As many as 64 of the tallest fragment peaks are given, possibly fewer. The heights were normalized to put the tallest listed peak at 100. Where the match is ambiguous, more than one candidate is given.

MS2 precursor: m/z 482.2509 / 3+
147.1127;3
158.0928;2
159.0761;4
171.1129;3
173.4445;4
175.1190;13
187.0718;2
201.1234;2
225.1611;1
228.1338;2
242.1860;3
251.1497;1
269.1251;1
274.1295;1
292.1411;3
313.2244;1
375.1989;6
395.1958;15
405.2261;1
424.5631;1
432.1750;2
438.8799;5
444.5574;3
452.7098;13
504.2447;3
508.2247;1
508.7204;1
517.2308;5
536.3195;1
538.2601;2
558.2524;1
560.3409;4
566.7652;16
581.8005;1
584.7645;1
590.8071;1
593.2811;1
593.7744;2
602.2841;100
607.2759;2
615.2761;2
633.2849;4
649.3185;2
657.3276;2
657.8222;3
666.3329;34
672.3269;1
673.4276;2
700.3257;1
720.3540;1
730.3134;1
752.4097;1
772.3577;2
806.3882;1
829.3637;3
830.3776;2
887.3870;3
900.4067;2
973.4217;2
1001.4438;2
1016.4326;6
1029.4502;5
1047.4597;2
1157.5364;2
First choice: IKAVEDREEAER
Probability correct: 99%
Other contenders: -
Calculated monoisotopic mass: 1443.7318 Da
Precursor mass error: -0.6 ppm
Explained intensity: 76%
Backbone bonds with an ion: 10 of 11
Organism: Clostridioides difficile
Order not fixed by the main ion series: A10-E11
Interpreted peaks:
147.1127;3 = ?
158.0928;2 = y_1-NH3+
159.0761;4 = ?
171.1129;3 = internal-AV
173.4445;4 = ?
175.1190;13 = y_1+
187.0718;2 = ?
201.1234;2 = ?
225.1611;1 = b_2-NH3+
228.1338;2 = ?
242.1860;3 = b_2+
251.1497;1 = ?
269.1251;1 = ?
274.1295;1 = ?
292.1411;3 = ?
313.2244;1 = b_3+
375.1989;6 = y_3+
395.1958;15 = y_6++
405.2261;1 = ?
424.5631;1 = ?
432.1750;2 = ?
438.8799;5 = ?
444.5574;3 = y_11+++
452.7098;13 = y_7++
504.2447;3 = y_4+
508.2247;1 = y_8-H2O++
508.7204;1 = y_8-NH3++
517.2308;5 = y_8++
536.3195;1 = ?
538.2601;2 = ?
558.2524;1 = y_9-NH3++
560.3409;4 = ?
566.7652;16 = y_9++
581.8005;1 = ?
584.7645;1 = ?
590.8071;1 = ?
593.2811;1 = y_10-H2O++
593.7744;2 = y_10-NH3++
602.2841;100 = y_10++
607.2759;2 = ?
615.2761;2 = y_5-H2O+
633.2849;4 = y_5+
649.3185;2 = ?
657.3276;2 = y_11-H2O++
657.8222;3 = y_11-NH3++
666.3329;34 = y_11++
672.3269;1 = ?
673.4276;2 = ?
700.3257;1 = ?
720.3540;1 = ?
730.3134;1 = ?
752.4097;1 = ?
772.3577;2 = y_6-NH3+
806.3882;1 = ?
829.3637;3 = ?
830.3776;2 = ?
887.3870;3 = y_7-NH3+
900.4067;2 = ?
973.4217;2 = ?
1001.4438;2 = ?
1016.4326;6 = y_8-NH3+
1029.4502;5 = ?
1047.4597;2 = ?
1157.5364;2 = ?

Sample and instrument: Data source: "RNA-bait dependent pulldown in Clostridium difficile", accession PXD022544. This sample is of Clostridioides difficile 630 origin. RNA-binding proteins of Clostridium difficile strain 630 were captured from cell lysate with biotinylated bait RNAs on streptavidin beads and identified by mass spectrometry. Sample conditions: strain: 630; material: cell lysate; extract: RNA-bait pull-down eluate (streptavidin beads). Cleaved with trypsin. Acquired on Orbitrap Fusion with HCD.